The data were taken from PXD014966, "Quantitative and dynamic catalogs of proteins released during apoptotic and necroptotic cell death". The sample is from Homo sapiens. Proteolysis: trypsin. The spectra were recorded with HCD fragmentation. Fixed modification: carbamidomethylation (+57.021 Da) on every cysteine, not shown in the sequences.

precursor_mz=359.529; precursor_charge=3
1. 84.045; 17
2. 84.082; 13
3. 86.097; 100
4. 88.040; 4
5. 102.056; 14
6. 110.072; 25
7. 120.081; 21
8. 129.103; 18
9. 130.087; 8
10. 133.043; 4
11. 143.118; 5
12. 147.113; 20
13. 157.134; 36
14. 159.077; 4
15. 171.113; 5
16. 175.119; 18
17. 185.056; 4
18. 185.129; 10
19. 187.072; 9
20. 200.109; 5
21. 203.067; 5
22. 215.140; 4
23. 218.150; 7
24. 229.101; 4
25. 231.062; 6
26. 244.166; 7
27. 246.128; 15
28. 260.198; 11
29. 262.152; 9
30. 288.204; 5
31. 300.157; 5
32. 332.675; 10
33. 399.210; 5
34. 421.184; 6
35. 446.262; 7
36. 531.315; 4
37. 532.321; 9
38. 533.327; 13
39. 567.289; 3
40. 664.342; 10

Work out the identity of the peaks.
ion	m/z
y1	147.113
y2	244.166
y5	567.289
y6	664.342
y6^2+	332.675
b2	171.113
b3	300.157
y1-18	129.103
y1-17	130.087
a2	143.118
int. GE-28	159.077
int. GE	187.072
int. PADH	421.184
E-18 immonium	84.045
K-17 immonium	84.082
L/I immonium	86.097
D immonium	88.040
E immonium	102.056
H immonium	110.072

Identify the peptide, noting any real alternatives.
LGELPADHPK, probability 99%

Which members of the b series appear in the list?
b2 and b3.

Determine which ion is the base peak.
m/z 86.097 is assigned as L/I immonium, that is, the immonium ion of leucine or isoleucine.